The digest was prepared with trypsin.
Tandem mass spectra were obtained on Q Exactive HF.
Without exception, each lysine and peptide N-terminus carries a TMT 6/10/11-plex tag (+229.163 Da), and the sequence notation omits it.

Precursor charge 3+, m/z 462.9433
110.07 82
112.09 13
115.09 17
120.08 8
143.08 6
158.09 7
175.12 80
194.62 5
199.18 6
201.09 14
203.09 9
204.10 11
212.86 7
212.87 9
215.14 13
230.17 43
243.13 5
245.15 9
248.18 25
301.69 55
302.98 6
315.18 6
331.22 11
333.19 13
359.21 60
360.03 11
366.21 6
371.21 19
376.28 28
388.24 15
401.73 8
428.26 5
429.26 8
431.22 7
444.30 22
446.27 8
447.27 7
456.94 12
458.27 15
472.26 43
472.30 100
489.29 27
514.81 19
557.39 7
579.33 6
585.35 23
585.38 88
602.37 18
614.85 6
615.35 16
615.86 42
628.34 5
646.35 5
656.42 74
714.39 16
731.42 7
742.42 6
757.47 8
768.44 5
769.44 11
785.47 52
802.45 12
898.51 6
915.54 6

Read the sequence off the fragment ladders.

The 3+ precursor ion, m/z 462.9433, has neutral mass 1385.808 Da.

Here is the y series, read from the C-terminus and starting from water plus a proton (19.018):
y1 175.12: +156.10 = R
y2 331.22: +156.10 = R
y3 388.24: +57.02 = G
y4 489.29: +101.05 = T
y5 602.37: +113.08 = L/I
y6 731.42: +129.05 = E
y7 802.45: +71.03 = A
y8 915.54: +113.09 = L/I
Step from the final y ion to the whole peptide (MH+): 471.28 = perhaps E + L/I, or N + Q, after taking off the terminal +229.16 (order unknown)

b ions read from the N-terminal end; the starting point is a proton (1.007):
b1 359.21: +358.20 = E with the terminal +229.16
b2 472.30: +113.09 = L/I
b3 585.38: +113.08 = L/I
b4 656.42: +71.04 = A
b5 785.47: +129.05 = E

The matched peptide is EILAELTGRR, calculated mass 1385.819 Da. These steps cannot tell L from I.

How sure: high, 99%
Annotation:
112.09 → immonium R-NH3
158.09 → y1-NH3
175.12 → y1
194.62 → y3(2+)
201.09 → internal-AE
215.14 → internal-LT
230.17 → intact tag
243.13 → internal-EL
245.15 → y4(2+)
301.69 → y5(2+)
315.18 → internal-TGR
331.22 → y2
359.21 → b1
366.21 → y6(2+)
371.21 → y3-NH3
388.24 → y3
401.73 → y7(2+)
428.26 → internal-LTGR
444.30 → a2
456.94 → parent-H2O(3+)
458.27 → y8(2+)
472.26 → y4-NH3
472.30 → b2
489.29 → y4
514.81 → y9(2+)
557.39 → a3
585.35 → y5-NH3
585.38 → b3
602.37 → y5
656.42 → b4
714.39 → y6-NH3
731.42 → y6
757.47 → a5
785.47 → b5
802.45 → y7
898.51 → y8-NH3
915.54 → y8